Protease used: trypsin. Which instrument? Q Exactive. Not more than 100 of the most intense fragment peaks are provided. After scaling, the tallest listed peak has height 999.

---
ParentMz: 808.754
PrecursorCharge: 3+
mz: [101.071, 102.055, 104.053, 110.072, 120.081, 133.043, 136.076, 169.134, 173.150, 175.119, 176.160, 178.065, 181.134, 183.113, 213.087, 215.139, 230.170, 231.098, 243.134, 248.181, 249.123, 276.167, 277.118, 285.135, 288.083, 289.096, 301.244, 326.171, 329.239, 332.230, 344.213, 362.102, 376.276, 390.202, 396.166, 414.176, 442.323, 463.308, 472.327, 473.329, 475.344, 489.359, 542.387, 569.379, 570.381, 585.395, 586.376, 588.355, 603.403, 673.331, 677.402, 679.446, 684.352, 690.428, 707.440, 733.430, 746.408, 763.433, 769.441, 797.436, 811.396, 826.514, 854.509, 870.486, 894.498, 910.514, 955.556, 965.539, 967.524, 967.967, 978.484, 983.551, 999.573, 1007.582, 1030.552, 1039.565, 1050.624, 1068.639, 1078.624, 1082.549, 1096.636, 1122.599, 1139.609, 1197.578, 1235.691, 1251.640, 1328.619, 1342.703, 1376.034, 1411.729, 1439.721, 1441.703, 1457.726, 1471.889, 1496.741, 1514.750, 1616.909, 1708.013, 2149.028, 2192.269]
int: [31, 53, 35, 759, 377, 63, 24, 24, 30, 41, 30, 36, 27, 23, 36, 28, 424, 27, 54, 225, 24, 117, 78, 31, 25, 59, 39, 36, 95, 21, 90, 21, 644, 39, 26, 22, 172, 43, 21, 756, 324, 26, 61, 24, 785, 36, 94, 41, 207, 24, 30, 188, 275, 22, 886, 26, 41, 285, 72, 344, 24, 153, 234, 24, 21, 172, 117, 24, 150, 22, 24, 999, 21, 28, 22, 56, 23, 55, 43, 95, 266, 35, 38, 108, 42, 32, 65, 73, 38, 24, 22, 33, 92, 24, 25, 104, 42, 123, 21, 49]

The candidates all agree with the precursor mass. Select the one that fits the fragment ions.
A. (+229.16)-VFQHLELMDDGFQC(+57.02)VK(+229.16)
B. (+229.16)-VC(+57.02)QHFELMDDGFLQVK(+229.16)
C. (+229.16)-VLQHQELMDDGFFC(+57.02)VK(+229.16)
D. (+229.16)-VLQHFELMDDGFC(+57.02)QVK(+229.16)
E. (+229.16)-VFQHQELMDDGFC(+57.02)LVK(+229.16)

Answer: D

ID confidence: 0.99
Peak labels: 376.276 is y1; 475.344 is y2; 603.403 is y3; 763.433 is y4; 967.524 is y6; 1082.549 is y7; 1197.578 is y8; 1328.619 is y9; 1441.703 is y10; 329.239 is b1; 442.323 is b2; 570.381 is b3; 707.440 is b4; 854.509 is b5; 983.551 is b6; 1096.636 is b7; 1342.703 is b9; 1457.726 is b10; 1514.750 is b11; 585.395 is y3-H2O; 586.376 is y3-NH3; 746.408 is y4-NH3; 965.539 is b6-H2O; 1078.624 is b7-H2O; 1439.721 is b10-H2O; 1496.741 is b11-H2O; 301.244 is a1; 542.387 is a3; 679.446 is a4; 826.514 is a5; 955.556 is a6; 1068.639 is a7; 215.139 is internal EL-CO; 243.134 is internal EL; 249.123 is internal FE-CO; 277.118 is internal FE; 285.135 is internal HF; 288.083 is internal DDG; 289.096 is internal C(+57.02)Q; 362.102 is internal MDD; 390.202 is internal FEL; 396.166 is internal HFE-H2O; 414.176 is internal HFE; 101.071 is imm Q; 102.055 is imm E; 104.053 is imm M; 110.072 is imm H; 120.081 is imm F; 133.043 is imm C(cam); 230.170 is tag ion